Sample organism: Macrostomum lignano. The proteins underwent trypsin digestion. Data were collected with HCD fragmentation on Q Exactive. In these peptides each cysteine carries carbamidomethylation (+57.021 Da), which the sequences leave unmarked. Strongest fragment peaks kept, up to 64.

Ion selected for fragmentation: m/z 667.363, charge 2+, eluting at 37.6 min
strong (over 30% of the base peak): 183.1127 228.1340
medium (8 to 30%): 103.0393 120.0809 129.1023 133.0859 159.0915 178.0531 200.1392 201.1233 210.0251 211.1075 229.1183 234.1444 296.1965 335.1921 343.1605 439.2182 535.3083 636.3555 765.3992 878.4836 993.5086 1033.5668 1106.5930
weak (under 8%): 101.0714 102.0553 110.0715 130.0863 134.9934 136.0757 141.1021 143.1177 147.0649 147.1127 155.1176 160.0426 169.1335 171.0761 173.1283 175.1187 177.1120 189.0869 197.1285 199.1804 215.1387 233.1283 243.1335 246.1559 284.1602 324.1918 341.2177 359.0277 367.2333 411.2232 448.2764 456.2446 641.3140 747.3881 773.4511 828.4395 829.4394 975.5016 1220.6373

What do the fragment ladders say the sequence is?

In neutral form, the 2+ precursor at m/z 667.363 has a mass of 1332.711 Da.

y series, read from the C-terminus, starting from water plus a proton (19.018):
y1 147.1127: +128.0949 = K
y2 234.1444: +87.0317 = S
y3 335.1921: +101.0477 = T
y4 448.2764: +113.0843 = L/I
y5 535.3083: +87.0319 = S
y6 636.3555: +101.0472 = T
y7 765.3992: +129.0437 = E
y8 878.4836: +113.0844 = L/I
y9 993.5086: +115.0250 = D
y10 1106.5930: +113.0844 = L/I
y11 1220.6373: +114.0443 = N
Subtract the last y ion from the whole peptide (MH+): 113.08 = L/I

b series, read from the N-terminus, starting from a proton (1.007):
b2 228.1340: +227.1267 = a gap (could be A + R, or L/I + N, or Q + V, in either order)
b3 341.2177: +113.0837 = L/I
b4 456.2446: +115.0269 = D

Record: peptide LNLDLETSLTSK, matched; mass 1332.714 Da, calculated. The ladders do not distinguish L from I.

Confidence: 99%
Interpreted peaks:
- 147.1127: y1
- 234.1444: y2
- 335.1921: y3
- 448.2764: y4
- 535.3083: y5
- 636.3555: y6
- 765.3992: y7
- 878.4836: y8
- 993.5086: y9
- 1106.5930: y10
- 1220.6373: y11
- 228.1340: b2
- 341.2177: b3
- 456.2446: b4
- 129.1023: y1-H2O
- 130.0863: y1-NH3
- 747.3881: y7-H2O
- 975.5016: y9-H2O
- 211.1075: b2-NH3
- 324.1918: b3-NH3
- 439.2182: b4-NH3
- 200.1392: a2
- 171.0761: internal-TS-H2O
- 173.1283: internal-SL-CO
- 183.1127: internal-SL-H2O
- 189.0869: internal-TS
- 197.1285: internal-LT-H2O
- 201.1233: internal-SL
- 215.1387: internal-LT
- 229.1183: internal-LD
- 243.1335: internal-LE
- 343.1605: internal-NLD
- 102.0553: imm(E)